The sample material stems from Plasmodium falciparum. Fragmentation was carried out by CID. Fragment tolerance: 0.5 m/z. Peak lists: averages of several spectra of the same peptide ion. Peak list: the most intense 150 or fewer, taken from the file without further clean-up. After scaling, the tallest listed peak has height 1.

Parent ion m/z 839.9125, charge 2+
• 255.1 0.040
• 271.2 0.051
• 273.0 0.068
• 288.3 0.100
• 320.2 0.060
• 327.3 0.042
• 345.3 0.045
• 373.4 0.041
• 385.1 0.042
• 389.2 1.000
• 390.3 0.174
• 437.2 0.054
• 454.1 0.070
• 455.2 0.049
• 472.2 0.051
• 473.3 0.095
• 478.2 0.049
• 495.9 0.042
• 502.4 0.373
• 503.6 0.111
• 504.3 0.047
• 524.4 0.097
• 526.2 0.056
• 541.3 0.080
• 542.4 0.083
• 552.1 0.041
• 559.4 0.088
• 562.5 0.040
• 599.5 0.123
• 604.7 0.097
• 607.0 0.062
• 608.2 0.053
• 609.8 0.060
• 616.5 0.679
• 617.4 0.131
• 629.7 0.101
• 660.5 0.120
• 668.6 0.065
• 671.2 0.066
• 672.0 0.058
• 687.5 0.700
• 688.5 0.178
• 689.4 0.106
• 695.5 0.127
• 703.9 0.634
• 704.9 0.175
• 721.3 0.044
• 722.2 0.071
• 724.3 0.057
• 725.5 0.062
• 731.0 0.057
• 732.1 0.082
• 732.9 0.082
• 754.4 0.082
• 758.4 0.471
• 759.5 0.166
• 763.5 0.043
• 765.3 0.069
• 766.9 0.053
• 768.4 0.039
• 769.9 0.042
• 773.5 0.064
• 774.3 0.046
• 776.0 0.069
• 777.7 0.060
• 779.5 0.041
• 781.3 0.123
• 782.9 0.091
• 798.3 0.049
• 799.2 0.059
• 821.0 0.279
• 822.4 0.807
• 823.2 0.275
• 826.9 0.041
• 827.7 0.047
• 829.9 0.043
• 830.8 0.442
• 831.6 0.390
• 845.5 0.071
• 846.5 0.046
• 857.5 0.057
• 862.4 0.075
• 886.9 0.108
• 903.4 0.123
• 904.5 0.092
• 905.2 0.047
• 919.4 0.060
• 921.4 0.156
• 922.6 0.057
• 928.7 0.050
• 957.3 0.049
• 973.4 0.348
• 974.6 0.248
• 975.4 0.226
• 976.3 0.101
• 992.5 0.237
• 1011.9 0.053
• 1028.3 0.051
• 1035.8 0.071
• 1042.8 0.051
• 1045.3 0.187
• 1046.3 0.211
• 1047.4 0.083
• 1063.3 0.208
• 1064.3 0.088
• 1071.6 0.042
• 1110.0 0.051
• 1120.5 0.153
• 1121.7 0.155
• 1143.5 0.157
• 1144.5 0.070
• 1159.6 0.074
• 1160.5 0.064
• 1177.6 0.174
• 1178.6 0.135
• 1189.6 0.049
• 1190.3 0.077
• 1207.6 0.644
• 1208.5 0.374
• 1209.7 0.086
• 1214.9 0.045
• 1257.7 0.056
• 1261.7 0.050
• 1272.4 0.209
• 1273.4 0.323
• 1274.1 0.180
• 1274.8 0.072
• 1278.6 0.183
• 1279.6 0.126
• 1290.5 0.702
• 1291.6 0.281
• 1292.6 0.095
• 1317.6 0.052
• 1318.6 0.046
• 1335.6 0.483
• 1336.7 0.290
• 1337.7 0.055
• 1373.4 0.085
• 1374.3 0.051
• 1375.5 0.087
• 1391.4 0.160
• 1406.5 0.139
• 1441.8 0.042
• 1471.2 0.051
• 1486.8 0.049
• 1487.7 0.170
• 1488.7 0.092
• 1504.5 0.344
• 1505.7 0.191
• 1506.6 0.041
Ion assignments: 288.3 is y2 | 389.2 is y3 | 502.4 is y4 | 616.5 is y5 | 687.5 is y6 | 758.4 is y7 | 845.5 is y8 | 973.4 is y9 | 1120.5 is y10 | 1207.6 is y11 | 1278.6 is y12 | 1335.6 is y13 | 1406.5 is y14 | 703.9 is y14++ | 782.9 is y16++ | 273.0 is b3 | 472.2 is b6 | 559.4 is b7 | 921.4 is b10 | 992.5 is b11 | 1063.3 is b12 | 1177.6 is b13 | 1290.5 is b14 | 1391.4 is b15 | 1504.5 is b16 | 271.2 is y2-NH3 | 1189.6 is y11-H2O | 1317.6 is y13-H2O | 255.1 is b3-H2O | 454.1 is b6-H2O | 541.3 is b7-H2O | 903.4 is b10-H2O | 975.4 is b11-NH3 | 1045.3 is b12-H2O | 1046.3 is b12-NH3 | 1272.4 is b14-H2O | 1486.8 is b16-H2O | 1487.7 is b16-NH3 | 830.8 is parent-H2O++ | 390.3 is y3 13C | 503.6 is y4 13C | 617.4 is y5 13C | 688.5 is y6 13C | 759.5 is y7 13C | 846.5 is y8 13C | 922.6 is b10 13C | 976.3 is b11-NH3 13C | 1047.4 is b12-NH3 13C | 1064.3 is b12 13C | 1178.6 is b13 13C | 1208.5 is y11 13C | 1279.6 is y12 13C | 1291.6 is b14 13C | 1336.7 is y13 13C | 1488.7 is b16-NH3 13C | 1505.7 is b16 13C
Possible peptides:
1. NSAAGASM[Oxidation]QSAANITLR (prob. 99%)
Modified residues: oxidation on M8
Chemical formula: C66H115N23O26S
Intensity explained: 61%
Residues the ladder does not order: S2-A3